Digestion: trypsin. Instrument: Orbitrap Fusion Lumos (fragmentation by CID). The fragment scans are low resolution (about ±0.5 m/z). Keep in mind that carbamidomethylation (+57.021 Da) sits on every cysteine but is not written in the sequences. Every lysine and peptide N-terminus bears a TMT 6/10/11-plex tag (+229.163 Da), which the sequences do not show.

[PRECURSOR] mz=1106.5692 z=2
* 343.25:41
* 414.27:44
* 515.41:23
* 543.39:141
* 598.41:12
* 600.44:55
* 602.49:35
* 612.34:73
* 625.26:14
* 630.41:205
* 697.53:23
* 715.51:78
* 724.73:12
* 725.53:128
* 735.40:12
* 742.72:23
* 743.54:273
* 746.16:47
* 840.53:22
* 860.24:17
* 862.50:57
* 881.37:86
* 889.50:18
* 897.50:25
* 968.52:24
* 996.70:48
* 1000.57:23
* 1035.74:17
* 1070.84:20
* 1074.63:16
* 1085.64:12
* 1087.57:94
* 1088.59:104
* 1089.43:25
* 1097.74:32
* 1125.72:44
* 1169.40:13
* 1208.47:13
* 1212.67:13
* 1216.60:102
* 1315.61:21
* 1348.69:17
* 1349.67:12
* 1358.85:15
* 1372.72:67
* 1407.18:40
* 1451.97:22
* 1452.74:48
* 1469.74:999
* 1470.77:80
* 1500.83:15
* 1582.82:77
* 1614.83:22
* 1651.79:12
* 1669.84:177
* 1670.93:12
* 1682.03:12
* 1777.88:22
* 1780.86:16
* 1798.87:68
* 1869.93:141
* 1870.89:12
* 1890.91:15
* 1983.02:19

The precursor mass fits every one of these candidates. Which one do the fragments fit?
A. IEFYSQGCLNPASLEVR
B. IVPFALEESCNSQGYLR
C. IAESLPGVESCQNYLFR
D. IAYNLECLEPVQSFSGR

C
Matching b and y ions: 3 for A, 2 for B, 26 for C and 4 for D.

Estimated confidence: high
Fragment ions:
343.25	b1+
414.27	b2+
515.41	a3+
543.39	b3+
598.41	y4+
602.49	a4+
612.34	b4-H2O+
630.41	b4+
715.51	a5+
725.53	b5-H2O+
743.54	b5+
897.50	b7+
996.70	b8+
1000.57	y7+
1087.57	y8+
1125.72	b9+
1216.60	y9+
1315.61	y10+
1452.74	y12-NH3+
1469.74	y12+
1470.77	y12+ isotope
1500.83	b12+
1582.82	y13+
1614.83	b13+
1669.84	y14+
1670.93	y14+ isotope
1777.88	b14+
1780.86	y15-H2O+
1798.87	y15+
1869.93	y16+
1870.89	y16+ isotope